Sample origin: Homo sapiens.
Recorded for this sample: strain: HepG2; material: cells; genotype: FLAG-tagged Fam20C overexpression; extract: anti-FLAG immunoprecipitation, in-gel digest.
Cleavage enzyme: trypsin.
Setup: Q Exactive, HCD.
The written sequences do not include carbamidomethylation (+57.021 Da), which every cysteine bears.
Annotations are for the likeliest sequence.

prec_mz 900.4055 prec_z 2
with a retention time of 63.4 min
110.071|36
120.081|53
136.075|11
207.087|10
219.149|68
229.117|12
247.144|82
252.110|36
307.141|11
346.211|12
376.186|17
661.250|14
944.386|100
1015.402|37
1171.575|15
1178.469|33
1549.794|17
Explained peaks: 307.141 y2, 661.250 y5, 944.386 y7, 1015.402 y8, 1178.469 y9, 247.144 b2, 346.211 b3, 219.149 a2, 229.117 int VE, 376.186 int FVE, 110.071 immonium H, 120.081 immonium F, 136.075 immonium Y
Plausible peptides:
#1 VFVEFYAPWCGHCK - 0.90
Elemental formula: C85H114N20O20S2; Calculated monoisotopic mass: 1798.7960 Da; Intensity explained: 86%; Source protein: Protein disulfide-isomerase (P4HB, P07237); Protein positions: 388-401; Species: Homo sapiens; Cleavage: one end was not made by the enzyme